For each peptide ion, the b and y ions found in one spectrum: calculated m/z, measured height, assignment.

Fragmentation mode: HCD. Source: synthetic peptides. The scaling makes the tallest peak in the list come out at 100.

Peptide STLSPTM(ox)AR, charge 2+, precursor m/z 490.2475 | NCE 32
175.12 7 y1
189.09 34 b2
246.16 3 y2
296.15 53 y5^2
302.17 8 b3
339.67 9 y6^2
389.20 10 b4
393.19 3 y3
494.24 11 y4
591.29 100 y5
678.32 82 y6
791.41 37 y7

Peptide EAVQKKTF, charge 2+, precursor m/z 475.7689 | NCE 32
166.09 91 y1
201.09 100 b2
267.13 70 y2
300.16 13 b3
326.19 9 y5^2
375.73 81 y6^2
393.23 59 b7^2
395.23 67 y3
411.25 63 y7^2
523.32 92 y4
651.38 67 y5
684.40 10 b6
750.45 36 y6
785.45 29 b7

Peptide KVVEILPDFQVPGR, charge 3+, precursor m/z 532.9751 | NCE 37
165.10 14 y3^2
175.12 20 y1
228.17 2 b2
232.14 6 y2
327.24 6 b3
329.19 100 y3
428.26 53 y4
456.28 11 b4
458.24 10 y8^2
556.32 30 y5
569.37 36 b5
682.45 29 b6
703.39 29 y6
818.42 17 y7
894.53 13 b8
915.47 20 y8
1041.60 3 b9
1169.66 1 b10

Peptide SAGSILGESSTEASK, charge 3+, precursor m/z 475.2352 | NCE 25
147.11 12 y1
159.08 66 b2
216.10 14 b3
234.14 11 y2
303.13 20 b4
355.17 19 y7^2
416.21 53 b5
434.22 18 y4
535.27 32 y5
586.32 11 b7
622.30 39 y6
709.34 100 y7
838.38 19 y8
895.40 73 y9

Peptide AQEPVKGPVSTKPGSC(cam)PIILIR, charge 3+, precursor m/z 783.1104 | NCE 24
200.10 40 b2
563.33 80 y10^2
611.84 20 b12^2
847.98 40 y16^2
1010.09 20 y19^2
1125.64 100 y10
1222.68 20 b12

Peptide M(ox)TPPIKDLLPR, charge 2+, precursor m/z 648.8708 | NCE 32
175.12 5 y1
249.09 9 b2
272.17 5 y2
371.23 2 y6^2
385.26 2 y3
476.30 14 y8^2
498.34 11 y4
524.83 100 y9^2
575.35 1 y10^2
613.37 6 y5
741.46 7 y6
854.55 3 y7
951.60 17 y8
1048.65 28 y9
1149.70 1 y10

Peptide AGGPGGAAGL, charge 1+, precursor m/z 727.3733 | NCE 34
129.07 3 b2
132.10 2 y1
186.09 5 b3
189.12 9 y2
260.16 10 y3
283.14 65 b4
331.20 5 y4
340.16 58 b5
388.22 6 y5
397.18 86 b6
445.24 3 y6
468.22 100 b7
539.26 36 b8
542.29 63 y7
596.28 9 b9
599.31 30 y8
656.34 4 y9

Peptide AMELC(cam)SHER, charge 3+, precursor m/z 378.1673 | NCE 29
175.12 25 y1
203.08 14 b2
221.11 7 y3^2
264.63 7 y4^2
304.16 23 y2
332.13 1 b3
344.65 46 y5^2
401.19 31 y6^2
441.22 30 y3
465.71 16 y7^2
528.25 79 y4
531.23 9 y8^2
688.28 100 y5
801.37 25 y6
930.41 8 y7

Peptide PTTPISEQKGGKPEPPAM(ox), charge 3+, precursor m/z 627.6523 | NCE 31
166.05 44 y1
199.11 41 b2
237.09 9 y2
300.16 20 b3
334.14 17 y3
431.20 86 y4
510.29 8 b5
514.27 7 y10^2
578.29 5 y11^2
597.32 6 b6
612.83 3 b12^2
657.29 11 y6
661.36 2 b13^2
686.33 13 y13^2
725.88 11 b14^2
726.37 12 b7
742.87 7 y14^2
774.41 5 b15^2
785.39 2 y7
791.40 100 y15^2
822.93 2 b16^2
841.92 56 y16^2
854.43 5 b8
858.45 12 b17^2
892.45 41 y17^2
899.43 29 y9
1027.52 8 y10
1155.58 3 y11
1371.66 3 y13

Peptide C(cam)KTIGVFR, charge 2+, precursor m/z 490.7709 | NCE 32
175.12 17 y1
289.13 21 b2
322.19 6 y2
390.18 10 b3
410.76 9 y7^2
421.26 3 y3
478.28 36 y4
591.36 34 y5
659.35 2 b6
692.41 100 y6
820.50 5 y7

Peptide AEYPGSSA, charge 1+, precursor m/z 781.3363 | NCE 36
177.09 12 y2
201.09 23 b2
264.12 13 y3
321.14 5 y4
364.15 4 b3
418.19 100 y5
581.26 11 y6